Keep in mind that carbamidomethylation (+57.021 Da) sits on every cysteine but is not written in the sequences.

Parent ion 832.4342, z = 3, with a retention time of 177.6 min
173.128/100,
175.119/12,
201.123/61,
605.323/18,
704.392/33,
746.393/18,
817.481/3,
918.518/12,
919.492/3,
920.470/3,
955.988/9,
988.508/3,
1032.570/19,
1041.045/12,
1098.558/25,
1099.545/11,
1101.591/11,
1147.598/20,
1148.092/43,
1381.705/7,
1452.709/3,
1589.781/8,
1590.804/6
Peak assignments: 175.119 y1, 605.323 y5, 704.392 y6, 817.481 y7, 918.518 y8, 1032.570 y9, 1147.598 y10, 1381.705 y12, 1452.709 y13, 1589.781 y14, 920.470 y16++, 955.988 y17++, 1041.045 y19++, 1098.558 y20++, 1148.092 y21++, 201.123 b2, 173.128 a2
Ranked matches: {"TVVDGIAHIHASFN[Deamidated]NTIVTITDR": 0.85, "TVVDGIAHIHASFNN[Deamidated]TIVTITDR": 0.10}
The fragments leave the site open.
Modified residues: deamidation on N14; Theoretical neutral mass: 2494.2816 Da; Share of listed intensity explained: 88%; From protein: Small ribosomal subunit protein uS11 (rpsK, P59374); Precursor neutral mass: 2494.281 Da; Residues whose order the peaks leave open: T1-V2, G5-I6, H8-I9, S12-F13, T19-D22

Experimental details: The biological source of the sample is Pseudomonas putida KT2440. Recorded for this sample: strain: PaW85 (KT2440 isogenic); material: whole cells; genotype: rluA deletion; medium: M9 glucose + casamino acids; time: mid-log phase. Enzyme used for proteolysis: trypsin. The measurements were made on LTQ Orbitrap XL.